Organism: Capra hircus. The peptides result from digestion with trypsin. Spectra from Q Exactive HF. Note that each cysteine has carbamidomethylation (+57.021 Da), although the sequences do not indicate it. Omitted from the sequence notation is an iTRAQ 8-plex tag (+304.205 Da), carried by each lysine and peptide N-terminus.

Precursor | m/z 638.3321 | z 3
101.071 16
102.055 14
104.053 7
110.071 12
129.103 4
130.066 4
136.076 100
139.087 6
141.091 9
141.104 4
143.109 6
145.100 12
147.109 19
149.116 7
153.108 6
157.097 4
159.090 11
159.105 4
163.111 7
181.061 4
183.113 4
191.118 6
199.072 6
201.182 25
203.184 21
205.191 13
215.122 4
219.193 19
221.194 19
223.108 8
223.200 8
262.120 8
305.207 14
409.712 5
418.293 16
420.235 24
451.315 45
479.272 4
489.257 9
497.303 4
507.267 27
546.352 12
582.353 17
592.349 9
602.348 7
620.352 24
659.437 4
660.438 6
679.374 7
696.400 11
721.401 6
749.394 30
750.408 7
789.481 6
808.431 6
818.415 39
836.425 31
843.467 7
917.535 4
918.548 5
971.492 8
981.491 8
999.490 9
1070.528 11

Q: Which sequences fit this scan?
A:
- N[Deamidated]SLESYAFNMK | 0.99

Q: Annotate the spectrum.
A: immonium E at 102.055, immonium M at 104.053, immonium Y at 136.076, internal FN at 262.120, b1 at 420.235, y1 at 451.315, a2 at 479.272, b2-H2O at 489.257, b2 at 507.267, y2 at 582.353, a3 at 592.349, b3-H2O at 602.348, b3 at 620.352, y3-NH3 at 679.374, y3 at 696.400, a4 at 721.401, b4 at 749.394, a5 at 808.431, b5-H2O at 818.415, b5 at 836.425, y4 at 843.467, a6 at 971.492, b6-H2O at 981.491, b6 at 999.490, b7 at 1070.528

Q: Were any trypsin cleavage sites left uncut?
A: Count: 0.

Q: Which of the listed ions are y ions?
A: y1, y2, y3 and y4.

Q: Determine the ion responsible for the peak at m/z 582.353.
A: m/z 582.353 is due to y2, that is, the last 2 residues (MK), charge 1+.